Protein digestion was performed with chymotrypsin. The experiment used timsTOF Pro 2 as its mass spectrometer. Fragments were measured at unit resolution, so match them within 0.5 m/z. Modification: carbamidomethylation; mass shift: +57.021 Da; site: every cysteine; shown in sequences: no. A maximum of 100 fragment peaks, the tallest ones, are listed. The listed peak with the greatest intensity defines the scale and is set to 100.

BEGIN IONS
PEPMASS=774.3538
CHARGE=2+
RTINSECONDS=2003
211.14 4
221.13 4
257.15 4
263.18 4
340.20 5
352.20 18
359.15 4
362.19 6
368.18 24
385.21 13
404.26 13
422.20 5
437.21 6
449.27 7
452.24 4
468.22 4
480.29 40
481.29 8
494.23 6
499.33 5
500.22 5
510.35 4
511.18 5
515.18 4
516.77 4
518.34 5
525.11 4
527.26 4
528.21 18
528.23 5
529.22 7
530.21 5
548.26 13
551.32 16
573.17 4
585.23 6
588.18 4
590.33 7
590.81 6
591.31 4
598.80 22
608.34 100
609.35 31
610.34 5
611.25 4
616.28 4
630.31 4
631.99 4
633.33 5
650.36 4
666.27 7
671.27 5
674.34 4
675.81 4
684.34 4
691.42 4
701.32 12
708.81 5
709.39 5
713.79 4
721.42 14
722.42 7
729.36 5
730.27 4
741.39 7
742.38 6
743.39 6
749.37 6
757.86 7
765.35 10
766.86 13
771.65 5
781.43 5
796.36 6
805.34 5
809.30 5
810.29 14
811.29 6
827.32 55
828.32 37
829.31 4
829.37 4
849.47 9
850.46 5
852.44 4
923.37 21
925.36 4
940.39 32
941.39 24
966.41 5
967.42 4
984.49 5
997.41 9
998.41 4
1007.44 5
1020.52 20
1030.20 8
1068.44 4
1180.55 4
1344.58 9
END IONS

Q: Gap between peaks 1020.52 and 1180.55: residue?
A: Between the peaks lies a gap of 160.03, matching cysteine (C) with carbamidomethylation, for which the residue mass is 160.03.

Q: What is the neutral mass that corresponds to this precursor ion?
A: 1546.693 Da, calculated as (m/z − 1.00728) × 2.

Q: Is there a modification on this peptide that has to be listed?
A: Yes. Mods: cyclisation to pyroglutamate on the N-terminus.

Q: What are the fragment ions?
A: y2 at 352.20; y3 at 480.29; y4 at 551.32; y5 at 608.34; y6 at 721.42; y7 at 849.47; y9 at 1020.52; y10 at 1180.55; b4 at 368.18; b5 at 528.21; b6 at 585.23; b8 at 827.32; b9 at 940.39; b10 at 997.41; b11 at 1068.44; b12 2+ at 598.80; y5-H2O at 590.33; b5-NH3 at 511.18; b8-H2O at 809.30; b8-NH3 at 810.29; b9-NH3 at 923.37; a4 at 340.20; a7 at 671.27; parent-H2O 2+ at 765.35; y3 isotope at 481.29; y5 isotope at 609.35; y6 isotope at 722.42; b8-NH3 isotope at 811.29; b8 isotope at 828.32; y7 isotope at 850.46; b9 isotope at 941.39; b10 isotope at 998.41

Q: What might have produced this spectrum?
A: (pyro)-QAGQCGNQIGAKFW
Assignment confidence: very high, 99%

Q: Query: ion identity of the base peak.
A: Assignment for m/z 608.34: y5, i.e. the last 5 residues (GAKFW), charge 1+.